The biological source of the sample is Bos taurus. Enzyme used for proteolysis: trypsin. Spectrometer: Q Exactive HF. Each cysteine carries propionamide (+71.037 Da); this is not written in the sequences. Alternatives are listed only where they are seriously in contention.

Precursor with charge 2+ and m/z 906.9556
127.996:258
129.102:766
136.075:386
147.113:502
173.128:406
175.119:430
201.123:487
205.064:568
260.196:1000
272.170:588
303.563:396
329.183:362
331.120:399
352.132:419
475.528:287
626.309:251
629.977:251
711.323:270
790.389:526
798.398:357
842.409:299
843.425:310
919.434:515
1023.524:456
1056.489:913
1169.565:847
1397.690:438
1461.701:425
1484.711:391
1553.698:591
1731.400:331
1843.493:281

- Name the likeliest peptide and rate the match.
  * SLQSDILHEAESQDLK (confident)

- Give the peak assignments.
    129.102 y1-H2O
  147.113 y1
  173.128 a2
  201.123 b2
  260.196 y2
  329.183 b3
  626.309 b6-H2O
  711.323 b13-NH3²⁺
  790.389 y7
  919.434 y8
  1023.524 b9
  1056.489 y9
  1169.565 y10
  1397.690 y12
  1484.711 y13
  1553.698 b14